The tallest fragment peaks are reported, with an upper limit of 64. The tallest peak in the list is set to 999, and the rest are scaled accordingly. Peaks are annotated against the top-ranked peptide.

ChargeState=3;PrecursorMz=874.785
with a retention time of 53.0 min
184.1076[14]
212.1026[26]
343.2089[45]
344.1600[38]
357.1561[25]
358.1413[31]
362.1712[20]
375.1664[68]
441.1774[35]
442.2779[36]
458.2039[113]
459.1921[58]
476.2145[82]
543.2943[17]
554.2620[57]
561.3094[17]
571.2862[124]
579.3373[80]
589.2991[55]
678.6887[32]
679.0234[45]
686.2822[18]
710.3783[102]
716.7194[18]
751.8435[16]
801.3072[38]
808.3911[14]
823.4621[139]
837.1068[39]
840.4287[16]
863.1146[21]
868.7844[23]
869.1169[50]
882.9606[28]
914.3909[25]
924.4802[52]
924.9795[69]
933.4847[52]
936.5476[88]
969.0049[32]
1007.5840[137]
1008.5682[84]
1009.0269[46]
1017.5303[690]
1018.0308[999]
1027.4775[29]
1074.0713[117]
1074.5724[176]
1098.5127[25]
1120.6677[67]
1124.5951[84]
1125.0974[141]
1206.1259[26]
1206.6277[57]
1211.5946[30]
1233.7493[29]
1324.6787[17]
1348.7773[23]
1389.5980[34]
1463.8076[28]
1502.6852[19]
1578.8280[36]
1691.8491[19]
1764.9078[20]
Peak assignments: 184.1076 is a2, 212.1026 is b2, 343.2089 is y3, 344.1600 is int PYT-H2O, 357.1561 is b3-H2O, 358.1413 is b3-NH3, 362.1712 is int PYT, 375.1664 is b3, 442.2779 is y4, 458.2039 is b4-H2O, 459.1921 is b4-NH3, 476.2145 is b4, 571.2862 is b5-H2O, 579.3373 is y5, 589.2991 is b5, 686.2822 is int PATWDD, 710.3783 is y6, 823.4621 is y7, 840.4287 is b8-H2O, 868.7844 is precursor-H2O+++, 869.1169 is precursor-NH3+++, 882.9606 is y15++, 924.4802 is y16-H2O++, 924.9795 is y16-NH3++, 933.4847 is y16++, 936.5476 is y8, 969.0049 is y17++, 1007.5840 is y9, 1017.5303 is y18++, 1018.0308 is y18++ iso1, 1074.0713 is y19++, 1074.5724 is y19++ iso1, 1120.6677 is y10, 1124.5951 is y20++, 1125.0974 is y20++ iso1, 1206.1259 is y21++, 1206.6277 is y21++ iso1, 1233.7493 is y11, 1348.7773 is y12, 1389.5980 is b12, 1463.8076 is y13, 1502.6852 is b13, 1578.8280 is y14, 1764.9078 is y15
Likeliest peptide: NPYTLPATWDDDLLAILMHVRPA
Conf.: 99%
Mods: none
Molecular formula: C120H184N30O34S
Cleavages seen: 19 of 22
Protein: Oligopeptide-binding protein AppA (appA2, A0A0D8FSY8)
Protein positions: 542-564
Protein's organism: Ferrimicrobium acidiphilum
Precursor neutral mass: 2621.333 Da

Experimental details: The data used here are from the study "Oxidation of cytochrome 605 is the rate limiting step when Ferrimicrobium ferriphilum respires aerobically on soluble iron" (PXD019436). This sample is of Ferrimicrobium acidiphilum DSM 19497 origin. Experimental condition: strain: DSM 19497; material: cells. Enzyme used for proteolysis: trypsin. Run on Orbitrap Fusion, fragmented with HCD.